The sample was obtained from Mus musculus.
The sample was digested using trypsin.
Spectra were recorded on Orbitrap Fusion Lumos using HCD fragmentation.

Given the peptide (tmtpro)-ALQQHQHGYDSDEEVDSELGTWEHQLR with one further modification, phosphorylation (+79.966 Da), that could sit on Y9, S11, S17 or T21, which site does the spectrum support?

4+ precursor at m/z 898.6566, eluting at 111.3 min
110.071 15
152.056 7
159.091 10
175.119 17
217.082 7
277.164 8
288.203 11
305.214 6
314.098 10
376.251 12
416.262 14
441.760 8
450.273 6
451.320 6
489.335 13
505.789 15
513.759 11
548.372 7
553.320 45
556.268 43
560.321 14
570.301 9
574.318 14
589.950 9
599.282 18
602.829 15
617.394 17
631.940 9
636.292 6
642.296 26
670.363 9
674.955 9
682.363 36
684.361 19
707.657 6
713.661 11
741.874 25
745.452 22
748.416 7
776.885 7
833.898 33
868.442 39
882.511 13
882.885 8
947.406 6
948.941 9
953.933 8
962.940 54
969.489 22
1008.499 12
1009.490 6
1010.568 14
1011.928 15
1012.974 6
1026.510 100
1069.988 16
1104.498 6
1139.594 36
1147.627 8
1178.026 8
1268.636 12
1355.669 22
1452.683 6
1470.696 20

Modification at S11 explains b9^2 at 684.361 and b10^2 at 741.874; modification at Y9 does not. What is seen for b13^3 at 631.940, y11 at 1355.669 and y12 at 1470.696 fits S11 and does not fit S17. On the basis of y7 at 969.489, y8 at 1026.510 and y9 at 1139.594, the site that fits is S11, not T21. Position of the modification: S11. Written out: (tmtpro)-ALQQHQHGYDS(ph)DEEVDSELGTWEHQLR.

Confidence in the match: firm, 99%
Peak labels: 1026.51 y8 | 962.94 b14-H3PO4^2 | 553.32 y4 | 868.44 y6 | 1139.59 y9 | 682.36 y5 | 833.90 b12-H3PO4^2 | 741.87 b10^2 | 969.49 y7 | 1355.67 y11 | 745.45 b4 | 1470.70 y12 | 684.36 b9^2 | 617.39 b3 | 175.12 y1 | 1069.99 b16-H3PO4^2 | 602.83 b8^2 | 110.07 imm. H | 1011.93 b14^2 | 505.79 b6^2 | 1010.57 b6 | 416.26 y3 | 574.32 b7^2 | 489.34 b2 | 882.51 b5 | 1008.50 y8-H2O | 1268.64 y10 | 376.25 b1 | 513.76 y8^2 | 288.20 y2 | 159.09 imm. W | 570.30 y9^2 | 631.94 b13^3 | 674.96 b14^3 | 441.76 b5^2 | 1178.03 b18-H3PO4^2 | 1147.63 b7 | 882.89 b12^2 | 277.16 y4^2 | 217.08 internal-SE | 947.41 b13^2 | 1452.68 y12-H2O | 1009.49 y8-NH3 | 305.21 tag ion